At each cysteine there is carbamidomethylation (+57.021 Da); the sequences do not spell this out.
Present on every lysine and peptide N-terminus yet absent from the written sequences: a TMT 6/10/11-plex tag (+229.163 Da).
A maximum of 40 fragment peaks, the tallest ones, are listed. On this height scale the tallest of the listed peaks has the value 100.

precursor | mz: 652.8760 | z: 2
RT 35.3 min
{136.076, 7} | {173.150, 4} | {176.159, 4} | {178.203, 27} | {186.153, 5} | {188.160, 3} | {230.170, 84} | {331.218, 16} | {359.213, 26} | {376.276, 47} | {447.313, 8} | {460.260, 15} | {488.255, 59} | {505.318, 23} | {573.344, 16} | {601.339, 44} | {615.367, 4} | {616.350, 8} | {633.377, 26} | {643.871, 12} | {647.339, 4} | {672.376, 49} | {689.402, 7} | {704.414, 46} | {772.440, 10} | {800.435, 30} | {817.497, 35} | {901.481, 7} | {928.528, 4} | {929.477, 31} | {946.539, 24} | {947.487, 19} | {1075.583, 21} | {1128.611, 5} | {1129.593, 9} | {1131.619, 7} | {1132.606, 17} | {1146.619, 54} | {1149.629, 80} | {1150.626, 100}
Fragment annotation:
376.28,y1+
505.32,y2+
633.38,y3+
704.41,y4+
817.50,y5+
946.54,y6+
359.21,b1+
488.26,b2+
601.34,b3+
672.38,b4+
800.44,b5+
929.48,b6+
615.37,y3-H2O+
616.35,y3-NH3+
928.53,y6-H2O+
331.22,a1+
460.26,a2+
573.34,a3+
772.44,a5+
901.48,a6+
643.87,prec-H2O++
230.17,cleaved tag
Possible identities:
1. EELAQEK [confident]
Calculated monoisotopic mass: 1303.7389 Da
Intensity explained: 62%
Measured neutral mass: 1303.737 Da
Residues whose order the peaks leave open: none

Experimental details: Organism(s): Mus musculus. Liver lysed in 8 M urea/TEAB, digested with LysC and trypsin, TMT 10-plex labelled, basic pH reverse-phase fractionation into 24 fractions, each run 2 h on Easy nLC 1200 with Orbitrap Fusion Lumos, HCD MS2. Experimental condition: run type: fraction series; material: liver; genotype: Hlcs floxed; time: 24 h fasted; tmt mix: eGFP-injected control and iCre-injected Hlcs liver knockout; fraction: 22. For digestion, trypsin was used. These are HCD spectra acquired on Orbitrap Fusion Lumos.